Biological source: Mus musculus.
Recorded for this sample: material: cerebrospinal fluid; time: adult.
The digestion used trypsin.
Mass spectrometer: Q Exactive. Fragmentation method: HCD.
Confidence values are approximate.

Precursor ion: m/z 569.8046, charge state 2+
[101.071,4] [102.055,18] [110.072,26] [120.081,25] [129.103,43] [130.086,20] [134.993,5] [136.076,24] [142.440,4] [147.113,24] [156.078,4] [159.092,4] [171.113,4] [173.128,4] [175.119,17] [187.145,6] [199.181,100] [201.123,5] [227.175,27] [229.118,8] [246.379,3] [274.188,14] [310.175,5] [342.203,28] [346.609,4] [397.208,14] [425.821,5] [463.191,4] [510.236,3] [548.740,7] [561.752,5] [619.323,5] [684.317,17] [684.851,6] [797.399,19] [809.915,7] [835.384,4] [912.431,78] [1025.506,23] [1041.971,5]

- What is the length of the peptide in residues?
  10 amino acid residues.

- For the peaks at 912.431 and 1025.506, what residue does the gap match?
  Observed difference: 113.075. Matching residue: leucine or isoleucine (L/I). Residue mass: 113.084.

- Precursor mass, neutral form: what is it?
  1137.595 Da; that is (m/z − 1.00728) times 2.

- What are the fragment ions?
  y1+ 147.113
y2+ 310.175
y3+ 397.208
y6+ 684.317
y7+ 797.399
y8+ 912.431
y9+ 1025.506
b2+ 227.175
b3+ 342.203
y1-H2O+ 129.103
y1-NH3+ 130.086
a2+ 199.181
LD-CO internal 201.123
LD internal 229.118
immonium Y 136.076

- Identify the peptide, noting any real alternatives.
  ILDLDTASYK
Reliability: 99%

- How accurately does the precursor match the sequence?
  Referenced to the computed m/z of 569.8032, the error is +2.5 ppm.